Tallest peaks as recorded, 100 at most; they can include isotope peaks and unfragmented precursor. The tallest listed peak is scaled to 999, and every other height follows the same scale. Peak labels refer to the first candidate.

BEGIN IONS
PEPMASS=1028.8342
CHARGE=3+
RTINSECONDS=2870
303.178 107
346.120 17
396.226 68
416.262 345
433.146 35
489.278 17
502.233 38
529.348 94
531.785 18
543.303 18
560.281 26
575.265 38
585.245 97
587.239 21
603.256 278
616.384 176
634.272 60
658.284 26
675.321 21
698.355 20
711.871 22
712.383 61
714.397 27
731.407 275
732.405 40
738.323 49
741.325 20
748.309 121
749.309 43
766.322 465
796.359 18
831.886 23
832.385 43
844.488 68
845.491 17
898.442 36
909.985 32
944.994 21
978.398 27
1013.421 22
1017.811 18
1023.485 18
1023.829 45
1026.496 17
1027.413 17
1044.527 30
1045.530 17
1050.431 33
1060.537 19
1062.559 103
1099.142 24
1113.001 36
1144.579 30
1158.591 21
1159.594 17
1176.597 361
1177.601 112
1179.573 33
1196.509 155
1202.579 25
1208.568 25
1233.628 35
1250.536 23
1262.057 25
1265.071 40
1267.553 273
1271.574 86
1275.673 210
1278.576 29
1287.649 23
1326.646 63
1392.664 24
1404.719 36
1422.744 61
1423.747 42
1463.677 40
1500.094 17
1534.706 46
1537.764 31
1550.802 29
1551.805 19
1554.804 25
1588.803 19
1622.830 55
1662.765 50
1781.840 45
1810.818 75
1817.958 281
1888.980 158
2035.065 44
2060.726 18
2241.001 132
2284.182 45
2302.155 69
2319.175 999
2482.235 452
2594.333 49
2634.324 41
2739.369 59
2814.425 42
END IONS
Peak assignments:
303.178	y2
346.120	b4
396.226	int. PVAQ
416.262	y3
433.146	b5
502.233	int. PDAFA
529.348	y4
531.785	y8++
575.265	a7
585.245	b7-H2O
603.256	b7
616.384	y5
711.871	y11++
731.407	y6
732.405	y6 isotope
738.323	a8
748.309	b8-H2O
749.309	b8-H2O isotope
766.322	b8
844.488	y7
845.491	y7 isotope
944.994	y16++
978.398	b10
1062.559	y8
1158.591	y9-H2O
1159.594	y9-H2O isotope
1176.597	y9
1177.601	y9 isotope
1196.509	b12
1267.553	b13
1275.673	y10
1404.719	y11-H2O
1422.744	y11
1423.747	y11 isotope
1463.677	b15
1534.706	b16
1550.802	y12
1551.805	y12 isotope
1662.765	b17
1817.958	y15
1888.980	y16
2241.001	b21
2302.155	y20-NH3
2319.175	y20
2482.235	y21
2634.324	y23-H2O
2739.369	y24
Plausible peptides:
1. GGC(cam)ASGLYPDAFAPVAQFVNW(diox)IDSIIQR (prob. 90%)
Elemental formula: C139H206N36O42S; Precursor mass error: -0.1 ppm; Explained intensity: 79%; Bonds covered: 19 of 27; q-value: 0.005; Taxon: Homo sapiens; Residues the ladder does not order: G1-A4, G6-L7, P9-D10, A11-F12, P14-V15, Q27-R28

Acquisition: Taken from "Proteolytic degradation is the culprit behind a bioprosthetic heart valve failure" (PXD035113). The sample material stems from Homo sapiens. The peptides come from proteins digested with trypsin. The instrument was maXis.